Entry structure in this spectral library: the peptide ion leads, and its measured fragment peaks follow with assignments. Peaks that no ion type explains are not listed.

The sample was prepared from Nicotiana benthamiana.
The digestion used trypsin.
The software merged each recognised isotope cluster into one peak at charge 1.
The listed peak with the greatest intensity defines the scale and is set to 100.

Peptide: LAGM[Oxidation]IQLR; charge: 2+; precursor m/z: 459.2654
129.066 : 3 [internal AG]
157.133 : 63 [a(2)]
175.119 : 20 [y(1)]
185.128 : 35 [b(2)]
205.064 : 5 [internal GM[Oxidation]]
242.150 : 13 [b(3)]
276.100 : 4 [internal AGM[Oxidation]]
288.203 : 7 [y(2)]
338.694 : 6 [y(5)^2+]
389.185 : 4 [b(4)]
416.261 : 30 [y(3)]
427.266 : 4 [precursor-64^2+]
529.345 : 32 [y(4)]
612.382 : 5 [y(5)-64]
669.403 : 61 [y(6)-64]
676.382 : 16 [y(5)]
733.403 : 100 [y(6)]
740.440 : 39 [y(7)-64]
804.441 : 80 [y(7)]
ID confidence: 99%

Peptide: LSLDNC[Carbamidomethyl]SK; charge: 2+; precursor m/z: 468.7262
129.102 : 100 [y(1)-18]
130.086 : 34 [y(1)-17]
147.113 : 79 [y(1)]
173.128 : 44 [a(2)]
201.123 : 35 [b(2)]
508.218 : 23 [y(4)]
623.245 : 42 [y(5)]
736.330 : 59 [y(6)]
823.361 : 88 [y(7)]
ID confidence: 99%

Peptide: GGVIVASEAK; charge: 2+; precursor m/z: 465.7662
115.050 : 4 [b(2)]
129.102 : 19 [y(1)-18]
130.086 : 5 [y(1)-17]
131.081 : 4 [internal AS-28]
141.066 : 12 [internal AS-18]
143.118 : 4 [internal VA-28]
147.113 : 14 [y(1)]
159.076 : 4 [internal AS]
171.113 : 5 [internal VA]
185.165 : 20 [internal VI-28]
186.123 : 7 [a(3)]
200.139 : 3 [y(2)-18]
213.160 : 12 [internal VI]
214.118 : 51 [b(3)]
218.150 : 18 [y(2)]
288.119 : 5 [internal ASE]
299.207 : 11 [a(4)]
327.202 : 15 [b(4)]
329.182 : 3 [y(3)-18]
347.192 : 4 [y(3)]
359.157 : 4 [internal ASEA]
387.186 : 3 [internal VASE]
434.224 : 20 [y(4)]
487.249 : 4 [y(5)-18]
505.261 : 65 [y(5)]
604.329 : 100 [y(6)]
717.413 : 66 [y(7)]
ID confidence: 99%

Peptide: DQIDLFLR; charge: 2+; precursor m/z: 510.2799
101.071 : 5 [imm. Q]
120.081 : 44 [imm. F]
175.119 : 22 [y(1)]
201.123 : 21 [internal ID-28]
216.098 : 6 [a(2)]
226.082 : 9 [b(2)-18]
227.066 : 19 [b(2)-17]
229.118 : 4 [internal ID]
244.093 : 67 [b(2)]
288.203 : 13 [y(2)]
435.271 : 18 [y(3)]
548.356 : 36 [y(4)]
663.382 : 100 [y(5)]
776.467 : 100 [y(6)]
886.515 : 4 [y(7)-18]
887.499 : 7 [y(7)-17]
ID confidence: 99%

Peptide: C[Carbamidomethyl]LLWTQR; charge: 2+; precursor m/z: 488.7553
101.071 : 7 [imm. Q]
133.043 : 12 [a(1)]
159.092 : 8 [imm. W]
175.119 : 25 [y(1)]
246.127 : 96 [a(2)]
274.122 : 40 [b(2)]
387.205 : 16 [b(3)]
404.225 : 19 [y(3)]
590.304 : 69 [y(4)]
703.388 : 100 [y(5)]
816.472 : 12 [y(6)]
ID confidence: 98%

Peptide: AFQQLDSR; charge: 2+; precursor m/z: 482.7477
101.071 : 52 [imm. Q]
120.081 : 100 [imm. F]
175.119 : 56 [y(1)]
191.118 : 59 [a(2)]
219.115 : 46 [b(2)]
262.151 : 56 [y(2)]
364.688 : 18 [y(6)-18^2+]
377.178 : 21 [y(3)]
490.262 : 28 [y(4)]
618.321 : 53 [y(5)]
746.379 : 50 [y(6)]
ID confidence: 99%